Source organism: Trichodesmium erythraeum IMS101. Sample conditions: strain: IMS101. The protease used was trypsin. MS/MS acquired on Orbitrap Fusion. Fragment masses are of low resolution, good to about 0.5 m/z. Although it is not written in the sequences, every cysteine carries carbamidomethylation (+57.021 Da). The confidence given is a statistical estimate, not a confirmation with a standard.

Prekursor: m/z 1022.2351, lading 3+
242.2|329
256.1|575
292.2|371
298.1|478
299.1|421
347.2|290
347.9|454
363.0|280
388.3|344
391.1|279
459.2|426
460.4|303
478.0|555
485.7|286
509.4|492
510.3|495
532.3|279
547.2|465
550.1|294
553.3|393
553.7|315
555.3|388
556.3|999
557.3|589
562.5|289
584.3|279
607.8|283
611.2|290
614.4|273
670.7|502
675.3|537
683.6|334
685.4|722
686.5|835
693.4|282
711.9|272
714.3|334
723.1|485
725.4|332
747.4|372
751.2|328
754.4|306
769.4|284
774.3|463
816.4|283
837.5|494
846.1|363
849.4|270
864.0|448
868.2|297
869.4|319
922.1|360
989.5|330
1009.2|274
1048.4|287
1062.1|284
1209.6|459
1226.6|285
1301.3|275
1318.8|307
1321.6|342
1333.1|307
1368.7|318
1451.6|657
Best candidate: AIAYQLALQTVLGTAVLLQESGMHPAQLK (highly likely)
Modified residues: none; Formula: C138H230N36O40S; Theoretical neutral mass: 3063.6791 Da; Matched intensity: 20%; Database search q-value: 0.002; Source protein: Pyrroline-5-carboxylate reductase (proC, Q10V93); Location: 204-232; Species: Trichodesmium erythraeum; Stretches of unproven order: A1-A3, Y4-Q5, L6-V16, L18-M23, Q27-K29
Marked peaks:
y5	556.3
y13	1451.6
b3	256.1
b5	547.2
b17^2	864.0
y4	459.2
y3	388.3
y6^2	347.2
a8	816.4
y6	693.4
a4	391.1